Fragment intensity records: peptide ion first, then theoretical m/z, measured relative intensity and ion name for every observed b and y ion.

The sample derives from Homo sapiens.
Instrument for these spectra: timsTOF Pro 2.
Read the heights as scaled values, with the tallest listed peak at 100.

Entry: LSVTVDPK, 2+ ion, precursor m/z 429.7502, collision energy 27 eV
(244.166,73) = y2
(359.193,55) = y3
(458.261,42) = y4
(500.308,39) = b5
(559.309,23) = y5
(615.335,24) = b6
(658.377,26) = y6
(745.409,100) = y7

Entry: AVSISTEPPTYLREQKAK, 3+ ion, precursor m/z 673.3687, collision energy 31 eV
(371.229,22) = b4
(458.261,9) = b5
(617.351,20) = y10^2
(665.878,100) = y11^2
(730.399,29) = y12^2
(780.923,18) = y13^2
(824.439,50) = y14^2
(880.981,19) = y15^2
(924.497,37) = y16^2
(1233.695,11) = y10

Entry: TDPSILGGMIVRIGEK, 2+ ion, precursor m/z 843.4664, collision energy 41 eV
(276.155,45) = y2
(333.177,100) = y3
(401.167,39) = b4
(446.261,49) = y4
(514.251,41) = b5
(602.362,53) = y5
(627.335,64) = b6
(684.356,20) = b7
(701.430,57) = y6
(741.378,21) = b8
(872.418,26) = b9
(945.555,40) = y8
(1002.576,30) = y9
(1059.598,42) = y10
(1172.682,53) = y11
(1240.672,33) = b12
(1353.756,22) = b13
(1372.798,27) = y13
(1410.777,34) = b14

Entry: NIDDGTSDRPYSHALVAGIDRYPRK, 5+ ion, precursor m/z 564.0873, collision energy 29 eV
(228.134,8) = b2
(360.219,40) = y5^2
(400.267,7) = y3
(417.733,8) = y6^2
(458.188,16) = b4
(474.275,19) = y7^2
(502.785,20) = y8^2
(536.239,19) = b10^2
(538.304,36) = y9^2
(563.330,16) = y4
(587.838,40) = y10^2
(616.257,15) = b6
(644.380,100) = y11^2
(661.286,13) = b12^2
(679.899,97) = y12^2
(719.431,8) = y5
(748.428,34) = y13^2
(791.944,22) = y14^2
(821.876,26) = b15^2
(922.002,17) = y16^2
(1004.564,15) = y8

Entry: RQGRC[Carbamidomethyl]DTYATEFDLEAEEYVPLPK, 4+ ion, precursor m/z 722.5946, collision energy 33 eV
(244.166,43) = y2
(342.188,3) = b3
(357.250,35) = y3
(437.701,50) = b7^2
(454.302,84) = y4
(487.763,35) = y8^2
(519.233,46) = b8^2
(553.371,39) = y5
(554.751,22) = b9^2
(605.275,32) = b10^2
(658.320,20) = b5
(669.796,66) = b11^2
(716.434,27) = y6
(743.331,26) = b12^2
(773.347,27) = b6
(800.844,34) = b13^2
(845.477,37) = y7
(857.386,74) = b14^2
(921.907,100) = b15^2
(957.426,30) = b16^2
(974.519,38) = y8
(1021.947,35) = b17^2
(1045.556,17) = y9
(1058.012,45) = y18^2
(1086.469,3) = b18^2
(1168.000,41) = b19^2

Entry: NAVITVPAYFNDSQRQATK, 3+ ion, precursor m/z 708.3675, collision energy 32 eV
(285.156,38) = b3
(319.198,15) = y3
(398.240,20) = b4
(447.256,7) = y4
(499.287,8) = b5
(598.356,17) = b6
(695.409,3) = b7
(714.847,13) = y12^2
(731.416,14) = y6
(763.373,73) = y13^2
(812.908,16) = y14^2
(818.448,12) = y7
(863.431,100) = y15^2
(919.973,76) = y16^2
(933.475,1) = y8
(969.508,30) = y17^2
(1005.026,7) = y18^2
(1047.518,6) = y9
(1194.586,6) = y10
(1357.650,6) = y11
(1428.687,3) = y12
(1525.739,8) = y13

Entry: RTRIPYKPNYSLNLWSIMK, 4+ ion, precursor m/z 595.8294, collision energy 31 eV
(278.153,60) = y2
(391.237,75) = y3
(394.232,67) = b6^2
(458.280,72) = b7^2
(478.269,37) = y4
(563.828,49) = b9^2
(645.359,80) = b10^2
(664.349,82) = y5
(688.875,44) = b11^2
(745.417,100) = b12^2
(777.433,57) = y6
(802.439,71) = b13^2
(891.476,61) = y7
(927.485,37) = y15^2
(1004.560,13) = y8
(1091.592,32) = y9

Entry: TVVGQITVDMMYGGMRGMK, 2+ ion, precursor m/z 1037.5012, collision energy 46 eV
(485.272,100) = b5
(598.356,55) = b6
(679.338,65) = y6
(699.404,95) = b7
(736.359,72) = y7
(899.423,65) = y8
(913.499,53) = b9
(1030.463,65) = y9
(1161.504,84) = y10
(1276.531,71) = y11
(1375.599,53) = y12
(1452.686,11) = b14

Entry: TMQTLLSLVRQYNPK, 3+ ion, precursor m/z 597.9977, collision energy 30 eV
(233.095,17) = b2
(244.166,8) = y2
(358.208,6) = y3
(361.154,3) = b3
(403.219,6) = y6^2
(452.754,12) = y7^2
(462.202,6) = b4
(509.296,15) = y8^2
(521.272,5) = y4
(552.812,21) = y9^2
(572.331,4) = b10^2
(575.286,2) = b5
(609.354,36) = y10^2
(649.330,5) = y5
(665.896,17) = y11^2
(716.420,46) = y12^2
(780.449,100) = y13^2
(805.432,12) = y6
(845.969,16) = y14^2
(888.486,7) = b8
(904.500,13) = y7
(1017.584,2) = y8
(1104.616,7) = y9
(1143.655,1) = b10
(1217.700,5) = y10
(1271.714,5) = b11

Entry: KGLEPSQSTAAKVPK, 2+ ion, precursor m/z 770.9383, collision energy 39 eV
(244.166,100) = y2
(299.208,96) = b3
(343.234,95) = y3
(428.250,75) = b4
(999.511,66) = b10
(1070.548,51) = b11
(1113.626,57) = y11
(1198.643,83) = b12
(1297.711,46) = b13

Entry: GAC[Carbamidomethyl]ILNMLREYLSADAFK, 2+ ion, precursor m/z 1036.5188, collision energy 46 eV
(294.181,69) = y2
(365.218,100) = y3
(480.245,55) = y4
(551.282,29) = y5
(638.314,50) = y6
(751.398,33) = y7
(1158.576,31) = b10
(1321.639,47) = b11
(1434.723,32) = b12

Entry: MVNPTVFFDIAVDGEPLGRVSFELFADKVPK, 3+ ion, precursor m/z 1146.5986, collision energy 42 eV
(345.159,59) = b3
(543.260,57) = b5
(642.328,64) = b6
(789.396,100) = b7
(1235.613,20) = b11
(1325.200,68) = y24^2
(1398.734,53) = y25^2
(1448.268,70) = y26^2
(1484.234,30) = b27^2
(1547.318,25) = y28^2
(1548.281,68) = b28^2

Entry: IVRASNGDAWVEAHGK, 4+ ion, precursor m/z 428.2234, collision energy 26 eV
(320.674,20) = y6^2
(341.193,56) = y3
(349.701,25) = b7^2
(369.261,7) = b3
(407.214,16) = b8^2
(412.230,28) = y4
(413.714,11) = y7^2
(440.298,14) = b4
(442.733,23) = b9^2
(527.330,31) = b5
(535.773,13) = b10^2
(541.273,100) = y5
(585.307,36) = b11^2
(640.341,94) = y6
(641.373,35) = b6
(698.394,17) = b7
(782.387,15) = b15^2
(813.421,39) = b8
(826.421,45) = y7
(884.458,45) = b9
(897.458,8) = y8
(1070.538,18) = b10

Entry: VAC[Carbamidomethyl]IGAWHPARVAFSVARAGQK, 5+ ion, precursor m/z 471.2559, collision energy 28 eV
(331.143,27) = b3
(403.230,16) = y4
(559.331,13) = y5
(572.286,17) = b6
(630.368,26) = y6
(680.894,35) = y13^2
(729.420,100) = y14^2
(729.437,63) = y7
(797.950,49) = y15^2
(816.469,28) = y8
(890.990,29) = y16^2
(926.508,15) = y17^2
(955.019,56) = y18^2
(963.537,24) = y9
(1034.574,13) = y10
(1133.643,19) = y11